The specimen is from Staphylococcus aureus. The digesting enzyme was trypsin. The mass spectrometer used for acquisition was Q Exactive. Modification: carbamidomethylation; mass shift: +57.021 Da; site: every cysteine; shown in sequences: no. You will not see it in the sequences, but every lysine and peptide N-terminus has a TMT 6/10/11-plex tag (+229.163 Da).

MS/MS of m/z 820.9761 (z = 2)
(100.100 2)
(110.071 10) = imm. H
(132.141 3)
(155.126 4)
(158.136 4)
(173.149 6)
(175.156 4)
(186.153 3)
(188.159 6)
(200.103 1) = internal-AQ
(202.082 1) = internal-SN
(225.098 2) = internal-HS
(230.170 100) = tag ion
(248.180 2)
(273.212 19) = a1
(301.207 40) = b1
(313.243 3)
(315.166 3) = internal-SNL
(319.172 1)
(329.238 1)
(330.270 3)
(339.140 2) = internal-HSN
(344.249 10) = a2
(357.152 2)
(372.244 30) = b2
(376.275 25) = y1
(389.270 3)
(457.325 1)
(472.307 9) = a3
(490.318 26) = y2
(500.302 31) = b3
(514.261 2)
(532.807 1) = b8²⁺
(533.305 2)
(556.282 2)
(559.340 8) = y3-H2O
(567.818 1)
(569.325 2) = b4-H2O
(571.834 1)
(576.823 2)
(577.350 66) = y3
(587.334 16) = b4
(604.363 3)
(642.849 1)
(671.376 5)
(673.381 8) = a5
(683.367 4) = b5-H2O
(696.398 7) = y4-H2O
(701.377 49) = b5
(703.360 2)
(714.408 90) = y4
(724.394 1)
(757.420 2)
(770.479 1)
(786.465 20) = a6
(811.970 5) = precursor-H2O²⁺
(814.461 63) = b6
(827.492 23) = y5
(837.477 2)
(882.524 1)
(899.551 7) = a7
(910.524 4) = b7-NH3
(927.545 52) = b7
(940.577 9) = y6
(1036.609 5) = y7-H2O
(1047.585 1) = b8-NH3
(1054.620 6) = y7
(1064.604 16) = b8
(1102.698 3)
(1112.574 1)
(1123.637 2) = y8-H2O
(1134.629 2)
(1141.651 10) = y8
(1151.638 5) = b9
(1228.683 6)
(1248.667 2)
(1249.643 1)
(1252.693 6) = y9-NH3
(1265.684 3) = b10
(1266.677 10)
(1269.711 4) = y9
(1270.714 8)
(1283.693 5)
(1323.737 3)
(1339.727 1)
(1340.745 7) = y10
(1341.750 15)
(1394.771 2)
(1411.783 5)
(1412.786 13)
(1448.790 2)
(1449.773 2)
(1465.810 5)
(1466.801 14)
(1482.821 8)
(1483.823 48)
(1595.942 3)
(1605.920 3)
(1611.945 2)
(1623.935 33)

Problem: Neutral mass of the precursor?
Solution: 1639.938 Da. Working: subtract the proton mass 1.00728 from the m/z, then multiply by 2.

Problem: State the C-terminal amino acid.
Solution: Lysine (K)

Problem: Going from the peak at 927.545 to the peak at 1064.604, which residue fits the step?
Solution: The gap comes to 137.059. The residue that fits is histidine (H), residue mass 137.059.

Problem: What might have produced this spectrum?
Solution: AAQSNLIHSNK
Confidence: 0.99
Other candidates: none